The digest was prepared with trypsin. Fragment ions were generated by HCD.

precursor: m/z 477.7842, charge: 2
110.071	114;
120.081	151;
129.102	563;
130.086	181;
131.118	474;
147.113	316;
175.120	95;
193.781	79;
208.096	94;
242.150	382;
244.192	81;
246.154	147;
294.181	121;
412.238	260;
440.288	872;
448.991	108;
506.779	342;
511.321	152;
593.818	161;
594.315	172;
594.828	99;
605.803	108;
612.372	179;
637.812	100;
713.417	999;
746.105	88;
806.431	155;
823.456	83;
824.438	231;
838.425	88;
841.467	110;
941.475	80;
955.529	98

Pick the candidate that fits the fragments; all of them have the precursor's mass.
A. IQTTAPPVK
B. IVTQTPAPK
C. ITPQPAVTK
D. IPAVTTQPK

A, sequence IQTTAPPVK.

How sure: confident
Peaks accounted for:
mz,ion
147.113,y1+
440.288,y4+
511.321,y5+
612.372,y6+
713.417,y7+
841.467,y8+
242.150,b2+
129.102,y1-H2O+
130.086,y1-NH3+
823.456,y8-H2O+
824.438,y8-NH3+
412.238,y8-H2O++
594.315,b6-H2O+
294.181,PPV internal